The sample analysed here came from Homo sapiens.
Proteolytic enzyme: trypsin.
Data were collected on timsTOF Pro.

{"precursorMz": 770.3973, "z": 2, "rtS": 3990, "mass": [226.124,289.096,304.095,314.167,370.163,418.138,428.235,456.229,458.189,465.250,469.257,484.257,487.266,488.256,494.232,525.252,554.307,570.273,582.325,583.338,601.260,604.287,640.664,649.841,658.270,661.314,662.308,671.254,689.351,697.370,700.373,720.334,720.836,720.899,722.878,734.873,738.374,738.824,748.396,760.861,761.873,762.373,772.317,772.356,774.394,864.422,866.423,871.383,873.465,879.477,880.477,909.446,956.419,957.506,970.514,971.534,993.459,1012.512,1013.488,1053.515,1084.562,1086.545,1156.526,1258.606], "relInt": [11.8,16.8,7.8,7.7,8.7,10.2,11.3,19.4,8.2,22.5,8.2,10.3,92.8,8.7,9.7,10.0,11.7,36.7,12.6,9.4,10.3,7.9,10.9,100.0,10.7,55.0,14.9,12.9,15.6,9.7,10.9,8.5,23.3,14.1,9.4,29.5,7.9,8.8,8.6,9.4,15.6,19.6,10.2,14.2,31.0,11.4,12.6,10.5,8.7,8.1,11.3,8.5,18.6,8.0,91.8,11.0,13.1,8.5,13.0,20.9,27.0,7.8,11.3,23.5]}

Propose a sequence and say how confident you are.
{"APIC[Propionamide]NPVLC[Propionamide]PWGK": 0.99}

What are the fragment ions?
- y4, 487.266
- y5, 661.314
- y6, 774.394
- y7, 873.465
- y8, 970.514
- y9, 1084.562
- y10, 1258.606
- y12^2, 734.873
- b4, 456.229
- b5, 570.273
- b8, 879.477
- b9, 1053.515
- y4-18, 469.257
- a4, 428.235
- prec-17^2, 761.873
- int(C[Propionamide]N), 289.096
- int(C[Propionamide]PW), 458.189
- int(PVLC[Propionamide]), 484.257
- prec-17^2 13C, 762.373

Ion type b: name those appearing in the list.
b4, b5, b8 and b9.

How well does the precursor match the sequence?
The computed m/z is 770.3942; the error is therefore +4.1 ppm.

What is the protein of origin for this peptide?
S-formylglutathione hydrolase (ESD, P10768), residues 173 to 185.

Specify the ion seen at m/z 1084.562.
The ion observed at m/z 1084.562 is y9. It represents the last 9 residues (NPVLCPWGK), charge 1+.